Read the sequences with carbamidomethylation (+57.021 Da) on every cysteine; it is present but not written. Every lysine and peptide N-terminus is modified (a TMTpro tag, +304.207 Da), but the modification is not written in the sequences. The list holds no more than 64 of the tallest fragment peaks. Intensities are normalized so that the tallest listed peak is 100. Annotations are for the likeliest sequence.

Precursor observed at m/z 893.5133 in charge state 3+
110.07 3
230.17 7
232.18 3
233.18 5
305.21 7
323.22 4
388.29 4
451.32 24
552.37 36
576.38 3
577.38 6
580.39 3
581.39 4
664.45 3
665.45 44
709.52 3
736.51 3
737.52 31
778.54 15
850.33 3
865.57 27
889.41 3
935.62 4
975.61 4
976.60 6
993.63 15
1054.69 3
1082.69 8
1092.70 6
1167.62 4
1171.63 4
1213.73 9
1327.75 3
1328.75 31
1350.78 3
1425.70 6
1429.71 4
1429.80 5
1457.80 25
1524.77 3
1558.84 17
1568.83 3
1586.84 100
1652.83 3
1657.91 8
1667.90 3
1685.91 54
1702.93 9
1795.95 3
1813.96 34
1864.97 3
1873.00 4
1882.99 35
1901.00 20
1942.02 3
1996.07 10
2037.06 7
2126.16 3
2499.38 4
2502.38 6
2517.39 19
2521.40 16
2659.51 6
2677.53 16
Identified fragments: 451.32 y1 +K | 552.37 y2 +T | 665.45 y3 +L | 778.54 y4 +I | 865.57 y5 +S | 993.63 y6 +Q | 1092.70 y7 +V | 1350.78 y9 +EE | 1942.02 y14 | 737.52 b1 +K | 935.62 b3 +PT | 1082.69 b4 +F | 1213.73 b5 +M | 1328.75 b6 +D | 1457.80 b7 +E | 1586.84 b8 +E | 1685.91 b9 +V | 1813.96 b10 +Q | 1901.00 b11 +S | 975.61 y6-18 | 976.60 y6-17 | 1568.83 b8-18 | 1667.90 b9-18 | 1795.95 b10-18 | 1882.99 b11-18 | 1996.07 b12-18 | 709.52 a1 | 1054.69 a4 | 1429.80 a7 | 1558.84 a8 | 1657.91 a9 | 1873.00 a11 | 305.21 intact tag
Proposed sequence: KPTFMDEEVQSILTK (very strong)
Mass error: -0.1 ppm | Intensity explained: 78% | Cleavages seen: 13 of 14 | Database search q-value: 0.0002 | Protein match: Mitochondrial ribosomal protein S22 (Mrps22, Q0D2L2) | Location: 66-80 | Organism: Rattus norvegicus | Observed mass: 2677.518 Da | Order not shown by the fragments: P2-T3

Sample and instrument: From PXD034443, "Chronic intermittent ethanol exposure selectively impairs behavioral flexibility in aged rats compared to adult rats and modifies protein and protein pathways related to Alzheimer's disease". The biological source of the sample is Rattus norvegicus. Conditions of this sample: material: hippocampus; time: aged (70 weeks old at start); tmt mix: ethanol gavage and water gavage rats; fraction: 10. Digestion protease: trypsin. The mass spectrometer used for acquisition was Q Exactive HF.